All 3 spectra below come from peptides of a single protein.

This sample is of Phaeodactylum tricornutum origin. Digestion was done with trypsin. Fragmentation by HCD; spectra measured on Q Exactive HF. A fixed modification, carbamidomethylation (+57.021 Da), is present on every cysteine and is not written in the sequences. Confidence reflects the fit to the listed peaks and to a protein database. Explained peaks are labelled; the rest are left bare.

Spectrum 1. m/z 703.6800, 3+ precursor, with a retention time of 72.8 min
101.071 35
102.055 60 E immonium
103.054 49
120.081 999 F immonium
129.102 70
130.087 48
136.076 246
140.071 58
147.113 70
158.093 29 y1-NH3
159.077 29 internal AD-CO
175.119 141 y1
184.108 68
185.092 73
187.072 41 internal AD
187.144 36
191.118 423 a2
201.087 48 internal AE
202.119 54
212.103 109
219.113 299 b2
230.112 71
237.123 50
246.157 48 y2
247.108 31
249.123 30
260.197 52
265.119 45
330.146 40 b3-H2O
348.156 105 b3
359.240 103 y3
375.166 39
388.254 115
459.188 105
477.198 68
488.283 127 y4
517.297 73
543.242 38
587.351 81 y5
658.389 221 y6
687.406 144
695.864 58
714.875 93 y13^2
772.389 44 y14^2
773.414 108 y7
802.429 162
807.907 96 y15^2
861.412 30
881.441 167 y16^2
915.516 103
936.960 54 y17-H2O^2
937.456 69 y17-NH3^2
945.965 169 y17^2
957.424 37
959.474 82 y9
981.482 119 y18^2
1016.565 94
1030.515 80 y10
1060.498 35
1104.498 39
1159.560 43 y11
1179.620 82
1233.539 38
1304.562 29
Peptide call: FAEFADRIEAGEDAVEIAR
Match confidence: 99%

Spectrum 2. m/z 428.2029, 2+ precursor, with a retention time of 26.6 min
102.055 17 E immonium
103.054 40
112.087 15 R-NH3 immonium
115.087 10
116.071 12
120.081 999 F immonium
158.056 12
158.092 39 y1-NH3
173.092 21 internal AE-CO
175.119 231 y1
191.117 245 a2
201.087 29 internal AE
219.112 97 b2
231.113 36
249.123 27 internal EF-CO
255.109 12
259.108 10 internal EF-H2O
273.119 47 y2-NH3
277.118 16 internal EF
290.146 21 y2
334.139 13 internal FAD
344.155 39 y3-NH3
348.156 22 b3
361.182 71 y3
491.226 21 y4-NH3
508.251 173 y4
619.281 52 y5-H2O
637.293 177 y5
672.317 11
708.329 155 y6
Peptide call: FAEFADR
Match confidence: 99%

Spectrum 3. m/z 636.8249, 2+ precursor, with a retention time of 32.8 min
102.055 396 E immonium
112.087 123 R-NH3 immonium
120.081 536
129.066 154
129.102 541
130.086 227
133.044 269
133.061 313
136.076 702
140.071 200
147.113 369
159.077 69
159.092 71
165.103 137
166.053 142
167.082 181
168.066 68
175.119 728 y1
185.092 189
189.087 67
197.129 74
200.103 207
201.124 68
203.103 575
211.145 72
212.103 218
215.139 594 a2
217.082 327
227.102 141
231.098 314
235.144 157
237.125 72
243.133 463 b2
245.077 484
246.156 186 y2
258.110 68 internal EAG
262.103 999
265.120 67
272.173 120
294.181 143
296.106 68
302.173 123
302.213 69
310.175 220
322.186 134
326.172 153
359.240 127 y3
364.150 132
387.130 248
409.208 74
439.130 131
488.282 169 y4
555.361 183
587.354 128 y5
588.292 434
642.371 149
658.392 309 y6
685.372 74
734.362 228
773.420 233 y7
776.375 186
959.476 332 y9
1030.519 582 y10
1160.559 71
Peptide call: IEAGEDAVEIAR
Match confidence: 99%

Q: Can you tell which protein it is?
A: GLNA, glutamine synthase (GLNA, B7G6Q6).

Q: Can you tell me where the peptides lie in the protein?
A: FAEFADR (507-513), FAEFADRIEAGEDAVEIAR (507-525), IEAGEDAVEIAR (514-525).

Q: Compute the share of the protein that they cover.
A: 19 out of 716 residues (3%).